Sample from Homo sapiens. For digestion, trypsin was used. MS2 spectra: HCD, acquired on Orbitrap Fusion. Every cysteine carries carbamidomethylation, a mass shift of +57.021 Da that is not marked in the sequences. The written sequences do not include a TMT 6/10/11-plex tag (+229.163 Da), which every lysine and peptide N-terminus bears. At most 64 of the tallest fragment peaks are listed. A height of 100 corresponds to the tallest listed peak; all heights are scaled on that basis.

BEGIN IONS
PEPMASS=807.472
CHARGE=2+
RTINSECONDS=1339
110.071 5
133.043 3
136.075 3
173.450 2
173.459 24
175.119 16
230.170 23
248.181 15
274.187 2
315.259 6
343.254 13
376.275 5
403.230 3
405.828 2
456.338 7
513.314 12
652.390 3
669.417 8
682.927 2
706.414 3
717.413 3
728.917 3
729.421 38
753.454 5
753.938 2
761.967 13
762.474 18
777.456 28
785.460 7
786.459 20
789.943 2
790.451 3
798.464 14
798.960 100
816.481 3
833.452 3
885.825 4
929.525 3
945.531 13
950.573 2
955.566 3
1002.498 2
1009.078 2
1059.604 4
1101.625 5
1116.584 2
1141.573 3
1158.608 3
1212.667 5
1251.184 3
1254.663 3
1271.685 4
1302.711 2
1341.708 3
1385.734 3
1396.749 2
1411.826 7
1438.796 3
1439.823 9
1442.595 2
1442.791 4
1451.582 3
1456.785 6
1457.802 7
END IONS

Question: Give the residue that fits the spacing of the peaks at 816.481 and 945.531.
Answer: The gap comes to 129.050. The residue that fits is glutamate (E), residue mass 129.043.

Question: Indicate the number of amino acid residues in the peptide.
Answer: The peptide is 11 residues long.

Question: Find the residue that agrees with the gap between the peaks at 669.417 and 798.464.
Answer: The residue matching the gap of 129.047 is glutamate (E), residue mass 129.043.

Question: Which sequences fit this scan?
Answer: LLTCVERPQLR [99%]

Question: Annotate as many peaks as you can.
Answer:
133.043: Imm-C(cam)
175.119: y1
230.170: whole tag
315.259: a1
343.254: b1
456.338: b2
513.314: y4
652.390: y5-NH3
669.417: y5
717.413: b4
798.464: y6
798.960: parent-NH3++
816.481: b5
945.531: b6
1101.625: b7
1141.573: y9-NH3
1158.608: y9
1254.663: y10-NH3
1271.685: y10
1411.826: a10
1439.823: b10

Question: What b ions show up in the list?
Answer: b1, b2, b4, b5, b6, b7 and b10.

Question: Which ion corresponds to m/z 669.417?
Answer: The ion y5 accounts for m/z 669.417: the last 5 residues (RPQLR), charge 1+.